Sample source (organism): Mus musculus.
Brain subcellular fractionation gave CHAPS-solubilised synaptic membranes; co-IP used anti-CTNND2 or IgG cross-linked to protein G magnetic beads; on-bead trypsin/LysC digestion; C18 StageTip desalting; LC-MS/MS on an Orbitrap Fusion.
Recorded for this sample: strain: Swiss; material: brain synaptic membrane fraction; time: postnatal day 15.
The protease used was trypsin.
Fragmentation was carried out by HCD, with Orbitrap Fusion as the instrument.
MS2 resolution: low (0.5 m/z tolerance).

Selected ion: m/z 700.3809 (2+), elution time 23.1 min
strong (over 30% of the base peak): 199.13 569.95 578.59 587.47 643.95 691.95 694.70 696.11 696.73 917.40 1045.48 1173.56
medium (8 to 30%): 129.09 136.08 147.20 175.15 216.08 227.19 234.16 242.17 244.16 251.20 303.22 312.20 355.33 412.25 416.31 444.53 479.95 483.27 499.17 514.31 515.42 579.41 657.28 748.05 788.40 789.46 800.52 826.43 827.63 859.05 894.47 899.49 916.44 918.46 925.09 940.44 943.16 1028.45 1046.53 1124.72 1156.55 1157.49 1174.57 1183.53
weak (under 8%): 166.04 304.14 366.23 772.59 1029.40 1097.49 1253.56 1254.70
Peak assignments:
| m/z | ion |
|---|---|
| 587.47 | y9^2+ |
| 1045.48 | y8 |
| 643.95 | y10^2+ |
| 199.13 | a2 |
| 917.40 | y7 |
| 1173.56 | y9 |
| 788.40 | y6 |
| 1174.57 | y9 isotope |
| 1046.53 | y8 isotope |
| 227.19 | b2 |
| 355.33 | b3 |
| 918.46 | y7 isotope |
| 1156.55 | y9-NH3 |
| 303.22 | y2 |
| 129.09 | y1-H2O |
| 416.31 | y3 |
| 483.27 | b4 |
| 789.46 | y6 isotope |
| 147.20 | y1 |
| 1028.45 | y8-NH3 |
| 1157.49 | y9-NH3 isotope |
| 1253.56 | b10 |
| 1097.49 | b9 |
| 1029.40 | y8-NH3 isotope |
Best candidate: LLQQENEELRK
Est. probability: 99%
Alternative assignments: nothing close
Elemental formula: C59H102N18O21 | Error: +0.4 ppm | Matched intensity: 42% | Bond coverage: 8 of 10 | Order taken from the database: N6-E8